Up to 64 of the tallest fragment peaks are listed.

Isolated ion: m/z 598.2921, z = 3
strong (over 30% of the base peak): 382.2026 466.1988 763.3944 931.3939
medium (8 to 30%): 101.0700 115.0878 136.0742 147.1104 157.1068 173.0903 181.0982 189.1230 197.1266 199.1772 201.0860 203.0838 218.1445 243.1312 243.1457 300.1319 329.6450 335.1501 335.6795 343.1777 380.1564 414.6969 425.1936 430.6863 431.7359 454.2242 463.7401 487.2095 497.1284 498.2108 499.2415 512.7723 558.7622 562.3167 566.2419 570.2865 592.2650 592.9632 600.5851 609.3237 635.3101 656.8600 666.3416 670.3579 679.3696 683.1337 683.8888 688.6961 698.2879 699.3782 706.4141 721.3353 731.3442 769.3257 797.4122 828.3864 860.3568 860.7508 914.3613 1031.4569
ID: MAPYQGPDAVPGALDYK
Match confidence: 99%
Modifications: none
Elemental formula: C81H121N19O25S
Theoretical neutral mass: 1791.8502 Da
Precursor error: +2.4 ppm
Matched intensity: 35%
Cleavages seen: 8 of 16
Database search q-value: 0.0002
From protein: Alpha-actinin-4 (ACTN4, O43707)
Species: Homo sapiens
Order not fixed by the main ion series: M1-A2, Y4-D8, A13-Y16
Fragment ions:
101.07	immonium Q
136.07	immonium Y
147.11	y1
203.08	b2
300.13	b3
382.20	y7^2
431.74	y8^2
454.22	int(PGALD)
609.32	y5
666.34	y6
763.39	y7
860.36	b8
914.36	b9-17
931.39	b9

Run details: Sample from Homo sapiens. Proteomic effects of CRISPR/Cas9-mediated POR knockdown in the human hepatic cell line HepaRG were studied. Two independent POR knockdown lines were compared with a vector control line using label-free LC-MS/MS, with three biological replicates each. Sample conditions: strain: HepaRG; material: differentiated HepaRG cells. Proteins were subjected to digestion with trypsin. The instrument in this experiment was 6550 iFunnel Q-TOF LC/MS.